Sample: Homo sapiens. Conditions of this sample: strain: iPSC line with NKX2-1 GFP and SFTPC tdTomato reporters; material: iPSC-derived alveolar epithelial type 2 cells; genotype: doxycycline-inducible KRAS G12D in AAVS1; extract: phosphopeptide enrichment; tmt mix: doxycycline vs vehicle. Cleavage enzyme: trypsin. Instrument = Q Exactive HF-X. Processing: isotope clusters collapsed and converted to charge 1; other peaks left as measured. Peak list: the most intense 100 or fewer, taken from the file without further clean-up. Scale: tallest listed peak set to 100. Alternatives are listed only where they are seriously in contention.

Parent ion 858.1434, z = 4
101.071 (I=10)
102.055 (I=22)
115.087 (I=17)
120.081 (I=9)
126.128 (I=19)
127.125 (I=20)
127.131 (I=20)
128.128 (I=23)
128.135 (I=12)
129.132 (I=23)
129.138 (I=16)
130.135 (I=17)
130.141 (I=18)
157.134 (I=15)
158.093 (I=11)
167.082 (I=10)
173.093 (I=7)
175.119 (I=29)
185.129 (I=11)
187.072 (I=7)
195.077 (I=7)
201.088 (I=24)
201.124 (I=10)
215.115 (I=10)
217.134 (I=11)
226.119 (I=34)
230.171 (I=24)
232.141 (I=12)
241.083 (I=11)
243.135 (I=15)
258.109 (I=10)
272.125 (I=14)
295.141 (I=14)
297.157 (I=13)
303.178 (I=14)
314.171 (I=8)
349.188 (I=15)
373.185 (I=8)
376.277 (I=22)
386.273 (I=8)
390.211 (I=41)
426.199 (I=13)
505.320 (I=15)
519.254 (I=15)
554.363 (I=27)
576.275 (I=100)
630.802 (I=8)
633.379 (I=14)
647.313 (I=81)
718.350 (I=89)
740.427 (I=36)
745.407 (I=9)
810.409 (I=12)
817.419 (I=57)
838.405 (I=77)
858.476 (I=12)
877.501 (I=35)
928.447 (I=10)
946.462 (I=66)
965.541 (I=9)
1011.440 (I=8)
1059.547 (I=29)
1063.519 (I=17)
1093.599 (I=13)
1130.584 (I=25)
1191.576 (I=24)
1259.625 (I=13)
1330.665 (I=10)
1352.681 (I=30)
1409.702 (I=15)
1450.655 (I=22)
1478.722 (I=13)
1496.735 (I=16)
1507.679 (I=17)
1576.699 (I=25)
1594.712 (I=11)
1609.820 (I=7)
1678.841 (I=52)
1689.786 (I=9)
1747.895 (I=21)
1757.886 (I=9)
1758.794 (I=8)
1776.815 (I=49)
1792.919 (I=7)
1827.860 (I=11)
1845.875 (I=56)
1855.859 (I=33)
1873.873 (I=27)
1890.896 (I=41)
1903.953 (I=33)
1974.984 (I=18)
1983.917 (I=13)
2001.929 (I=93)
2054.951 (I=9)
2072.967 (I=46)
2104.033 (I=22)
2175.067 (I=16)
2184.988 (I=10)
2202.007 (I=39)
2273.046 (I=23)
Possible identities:
* [+229.1629]-RVS[+79.9663]GEPQQSGDGSLS[+79.9663]PQAEAIEVAAGESAGR, high
Error: -0.1 ppm
Intensity explained: 74%
Cleavages seen: 21 of 30
Protein: Chloride intracellular channel protein 6 (CLIC6, Q96NY7)
Residues: 291-321
Protein's organism: Homo sapiens
What each peak is: y6 at 576.28, b17-H3PO4 at 2001.93, y8 at 718.35, y7 at 647.31, b5 at 838.41, y10 at 946.46, y9 at 817.42, b15-H3PO4 at 1776.82, b18-H3PO4 at 2072.97, y4 at 390.21, b19-H3PO4 at 2202.01, b5-H3PO4 at 740.43, internal PQ at 226.12, b11-H3PO4 at 1352.68, y1 at 175.12, y11 at 1059.55, b3-H3PO4 at 554.36, b16-H3PO4 at 1873.87, y12 at 1130.58, b13-H2O at 1576.70, internal AE at 201.09, b8 at 1191.58, whole tag at 230.17, tag reporter at 128.13, tag reporter at 129.13, b20-H3PO4 at 2273.05, imm E at 102.06, b11 at 1450.66, tag reporter at 127.13, tag reporter at 127.13, tag reporter at 126.13, tag reporter at 130.14, b12 at 1507.68, tag reporter at 130.14, b7 at 1063.52, tag reporter at 129.14, b13-H3PO4 at 1496.74, b12-H3PO4 at 1409.70, internal AI-CO at 157.13, internal IE at 243.14, y5 at 519.25, internal AEA at 272.13, y3 at 303.18, y13 at 1259.63, internal PQAE at 426.20, b8-H3PO4 at 1093.60, internal PQA at 297.16, a5 at 810.41, y2 at 232.14, tag reporter at 128.14, internal AI at 185.13, y1-NH3 at 158.09, b13 at 1594.71, y14 at 1330.67, y10-H2O at 928.45, internal SL at 201.12, y2-NH3 at 215.12, internal AGE at 258.11, imm Q at 101.07, b14-H2O at 1689.79, b7-H3PO4 at 965.54, b9-H2O^2 at 630.80, b1 at 386.27, internal EAI at 314.17, y4-NH3 at 373.19, b14-H3PO4 at 1609.82, internal AE-CO at 173.09, internal GE at 187.07